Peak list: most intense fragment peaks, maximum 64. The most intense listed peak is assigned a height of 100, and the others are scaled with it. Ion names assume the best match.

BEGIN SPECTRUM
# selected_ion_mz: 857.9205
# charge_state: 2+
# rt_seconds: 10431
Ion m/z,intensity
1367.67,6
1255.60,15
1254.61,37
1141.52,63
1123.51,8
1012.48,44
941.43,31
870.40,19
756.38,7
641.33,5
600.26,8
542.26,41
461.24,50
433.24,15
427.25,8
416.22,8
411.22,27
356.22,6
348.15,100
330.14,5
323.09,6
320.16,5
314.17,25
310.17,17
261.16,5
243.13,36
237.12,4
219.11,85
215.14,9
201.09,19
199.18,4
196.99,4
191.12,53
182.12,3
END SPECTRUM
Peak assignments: 310.17 is y2+, 411.22 is y3+, 542.26 is y4+, 641.33 is y5+, 870.40 is y7+, 941.43 is y8+, 1012.48 is y9+, 1141.52 is y10+, 1254.61 is y11+, 1367.67 is y12+, 219.11 is b2+, 348.15 is b3+, 461.24 is b4+, 1123.51 is y10-H2O+, 330.14 is b3-H2O+, 756.38 is b7-H2O+, 191.12 is a2+, 320.16 is a3+, 433.24 is a4+, 201.09 is internal-AE, 215.14 is internal-EL-CO, 243.13 is internal-EL, 314.17 is internal-AEL, 356.22 is internal-ELI, 427.25 is internal-AELI
Shortlist: {"FAELIQ(+0.98)AADNVMTYK": "99%"}
Chemical formula: C77H119N17O25S
Calculated monoisotopic mass: 1713.8284 Da
Matched intensity: 93%
Neutral mass: 1713.826 Da
Order taken from the database: F1-A2, D9-N10, Y14-K15

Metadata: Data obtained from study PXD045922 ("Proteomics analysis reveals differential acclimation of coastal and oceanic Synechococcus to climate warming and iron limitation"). Conditions of this sample: organism: Synechococcus sp; material: cells; medium: Aquil synthetic seawater. Protease for the digest: trypsin. Which instrument? Q Exactive.